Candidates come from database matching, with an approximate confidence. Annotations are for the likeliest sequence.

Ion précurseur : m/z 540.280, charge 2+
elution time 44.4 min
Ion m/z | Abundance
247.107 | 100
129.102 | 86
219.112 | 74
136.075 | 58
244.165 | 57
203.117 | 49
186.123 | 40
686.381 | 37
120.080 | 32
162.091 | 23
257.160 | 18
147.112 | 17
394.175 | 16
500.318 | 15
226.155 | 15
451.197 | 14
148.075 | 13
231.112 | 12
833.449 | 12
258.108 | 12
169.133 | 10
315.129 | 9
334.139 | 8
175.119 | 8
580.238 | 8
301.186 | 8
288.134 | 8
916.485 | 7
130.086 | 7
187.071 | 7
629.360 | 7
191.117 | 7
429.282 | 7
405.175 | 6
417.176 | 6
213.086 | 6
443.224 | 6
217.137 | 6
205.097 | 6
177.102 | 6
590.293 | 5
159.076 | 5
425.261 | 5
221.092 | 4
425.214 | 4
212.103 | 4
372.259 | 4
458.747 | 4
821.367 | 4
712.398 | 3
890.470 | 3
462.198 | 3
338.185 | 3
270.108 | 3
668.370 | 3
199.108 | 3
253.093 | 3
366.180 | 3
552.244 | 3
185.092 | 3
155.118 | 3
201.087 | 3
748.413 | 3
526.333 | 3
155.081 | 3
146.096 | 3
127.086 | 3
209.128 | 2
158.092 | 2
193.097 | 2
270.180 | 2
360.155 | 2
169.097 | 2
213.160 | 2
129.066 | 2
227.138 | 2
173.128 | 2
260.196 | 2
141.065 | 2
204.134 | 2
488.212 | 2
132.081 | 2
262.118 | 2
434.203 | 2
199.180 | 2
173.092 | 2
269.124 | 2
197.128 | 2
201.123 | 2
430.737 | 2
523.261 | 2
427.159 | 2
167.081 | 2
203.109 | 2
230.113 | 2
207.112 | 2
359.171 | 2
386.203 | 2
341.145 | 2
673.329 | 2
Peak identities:
247.107  b2
129.102  y1-H2O
219.112  a2
136.075  imm. Y
244.165  y2
186.123  int(GK)
686.381  y7
120.080  imm. F
162.091  a1
257.160  int(AGK)
147.112  y1
394.175  b3
500.318  y5
226.155  y2-H2O
451.197  b4
833.449  y8
258.108  int(GEA)
315.129  int(GEAG)
334.139  int(FGE)
580.238  b5
130.086  y1-NH3
187.071  int(GE)
629.360  y6
429.282  y4
405.175  int(FGEA)
205.097  int(GF)
177.102  int(GF-CO)
159.076  int(GE-CO)
372.259  y3
890.470  y9
668.370  y7-H2O
366.180  a3
552.244  a5
201.087  int(EA)
129.066  int(AG)
227.138  y2-NH3
262.118  int(GFG)
173.092  int(EA-CO)
386.203  int(EAGK)
Top hit: (+26)-YGFGEAGKPK
Est. probability: 85%
PTMs: an acetaldehyde adduct on the N-terminus
Matched intensity: 73%
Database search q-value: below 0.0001
Residues the ladder does not order: none

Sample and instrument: Sample organism: Homo sapiens. Experimental condition: strain: OCI-AML5; material: cells. Proteins were subjected to digestion with trypsin. The spectra come from Q Exactive HF, and fragmentation was by HCD.